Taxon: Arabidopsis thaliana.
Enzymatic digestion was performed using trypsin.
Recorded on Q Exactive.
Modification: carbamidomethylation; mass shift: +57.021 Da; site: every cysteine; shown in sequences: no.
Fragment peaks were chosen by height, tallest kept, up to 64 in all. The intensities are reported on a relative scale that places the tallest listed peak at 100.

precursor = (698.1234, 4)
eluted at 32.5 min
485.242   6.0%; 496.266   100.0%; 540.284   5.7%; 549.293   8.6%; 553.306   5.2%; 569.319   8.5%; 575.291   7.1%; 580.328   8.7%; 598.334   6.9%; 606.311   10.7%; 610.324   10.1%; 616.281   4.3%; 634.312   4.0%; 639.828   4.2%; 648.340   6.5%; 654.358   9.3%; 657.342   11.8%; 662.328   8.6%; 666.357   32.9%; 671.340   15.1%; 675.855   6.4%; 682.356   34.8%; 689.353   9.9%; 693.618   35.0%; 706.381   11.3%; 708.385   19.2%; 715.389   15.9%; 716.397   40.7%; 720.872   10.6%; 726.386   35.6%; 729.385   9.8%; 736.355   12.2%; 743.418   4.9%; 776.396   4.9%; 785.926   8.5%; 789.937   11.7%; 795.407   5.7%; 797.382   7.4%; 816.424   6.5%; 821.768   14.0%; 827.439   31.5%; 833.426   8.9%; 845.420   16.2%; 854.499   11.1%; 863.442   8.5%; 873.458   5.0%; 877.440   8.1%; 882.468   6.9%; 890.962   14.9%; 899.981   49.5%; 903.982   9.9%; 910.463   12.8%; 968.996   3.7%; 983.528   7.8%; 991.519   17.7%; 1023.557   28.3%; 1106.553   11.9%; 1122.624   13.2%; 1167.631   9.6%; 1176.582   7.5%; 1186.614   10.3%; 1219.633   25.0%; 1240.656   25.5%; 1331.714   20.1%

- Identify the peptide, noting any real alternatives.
  - EAQRLQKENNFVILDVRPEAEYK (0.99)

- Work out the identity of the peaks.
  [(496.266, "y8 2+"), (899.981, "b15 2+"), (716.397, "y12 2+"), (726.386, "b6"), (693.618, "parent-H2O 4+"), (827.439, "b21 3+"), (1023.557, "y17-H2O 2+"), (1240.656, "b21 2+"), (1219.633, "y10"), (708.385, "b6-H2O"), (991.519, "y8"), (671.340, "b11-NH3 2+"), (890.962, "b15-H2O 2+"), (736.355, "y6"), (1106.553, "y9"), (789.937, "y13 2+"), (854.499, "b7"), (606.311, "b10 2+"), (720.872, "b12-NH3 2+"), (610.324, "y10 2+"), (903.982, "y15 2+"), (729.385, "b12 2+"), (1167.631, "b20-NH3 2+"), (580.328, "b5-H2O"), (549.293, "b9 2+"), (785.926, "b13 2+"), (983.528, "b8"), (598.334, "b5"), (485.242, "b4"), (540.284, "b9-H2O 2+")]

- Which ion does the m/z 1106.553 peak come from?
  The m/z 1106.553 peak is y9, meaning the last 9 residues (DVRPEAEYK), charge 1+.